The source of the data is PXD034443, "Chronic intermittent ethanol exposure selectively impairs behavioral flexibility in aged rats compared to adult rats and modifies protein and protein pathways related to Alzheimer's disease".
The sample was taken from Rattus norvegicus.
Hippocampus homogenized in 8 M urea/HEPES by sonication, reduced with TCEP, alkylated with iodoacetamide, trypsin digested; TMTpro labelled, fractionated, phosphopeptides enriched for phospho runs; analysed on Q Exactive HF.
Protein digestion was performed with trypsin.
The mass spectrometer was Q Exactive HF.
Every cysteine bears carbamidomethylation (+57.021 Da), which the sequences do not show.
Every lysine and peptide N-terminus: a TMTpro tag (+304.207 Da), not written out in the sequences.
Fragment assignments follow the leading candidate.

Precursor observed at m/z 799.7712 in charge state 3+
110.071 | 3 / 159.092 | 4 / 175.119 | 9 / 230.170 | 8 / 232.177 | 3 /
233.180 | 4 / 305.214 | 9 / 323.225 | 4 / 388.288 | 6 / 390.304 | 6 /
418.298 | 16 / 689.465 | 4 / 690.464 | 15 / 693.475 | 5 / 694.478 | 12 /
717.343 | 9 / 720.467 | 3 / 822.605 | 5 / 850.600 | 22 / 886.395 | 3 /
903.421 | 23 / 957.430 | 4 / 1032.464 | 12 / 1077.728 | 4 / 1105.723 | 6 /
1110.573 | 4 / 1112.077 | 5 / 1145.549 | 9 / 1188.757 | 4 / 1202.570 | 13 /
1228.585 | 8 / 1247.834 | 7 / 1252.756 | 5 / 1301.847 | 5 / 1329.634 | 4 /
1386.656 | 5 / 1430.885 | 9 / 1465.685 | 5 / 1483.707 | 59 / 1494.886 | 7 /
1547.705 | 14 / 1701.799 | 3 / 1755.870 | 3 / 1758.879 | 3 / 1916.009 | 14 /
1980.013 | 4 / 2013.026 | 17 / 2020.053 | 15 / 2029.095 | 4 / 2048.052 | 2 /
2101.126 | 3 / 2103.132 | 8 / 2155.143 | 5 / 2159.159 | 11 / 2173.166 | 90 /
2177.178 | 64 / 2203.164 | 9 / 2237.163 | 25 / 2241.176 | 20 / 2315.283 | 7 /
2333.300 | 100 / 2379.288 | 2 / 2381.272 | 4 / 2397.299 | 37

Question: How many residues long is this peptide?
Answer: 15 residues.

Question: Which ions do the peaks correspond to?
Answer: 159.092 (imm W); 175.119 (y1); 305.214 (whole tag); 390.304 (a1); 418.298 (b1); 717.343 (y6); 822.605 (a2); 850.600 (b2); 886.395 (y7-NH3); 903.421 (y7); 1032.464 (y8); 1077.728 (a5); 1105.723 (b5); 1145.549 (y9); 1188.757 (b6-CH4SO); 1228.585 (y10-CH4SO); 1252.756 (b6); 1301.847 (b7-CH4SO); 1329.634 (y11-CH4SO); 1386.656 (y12-CH4SO); 1430.885 (b8-CH4SO); 1483.707 (y13-CH4SO); 1494.886 (b8); 1547.705 (y13); 1916.009 (y14-CH4SO); 1980.013 (y14); 2397.299 (precursor)

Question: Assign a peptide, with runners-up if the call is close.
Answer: LKPGTM(+15.99)IEWGNNWAR
Estimated confidence: almost certain, 99%

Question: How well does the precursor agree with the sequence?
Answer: Calc. m/z 799.7713, error -0.1 ppm.

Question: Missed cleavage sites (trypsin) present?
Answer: Missed sites: 0.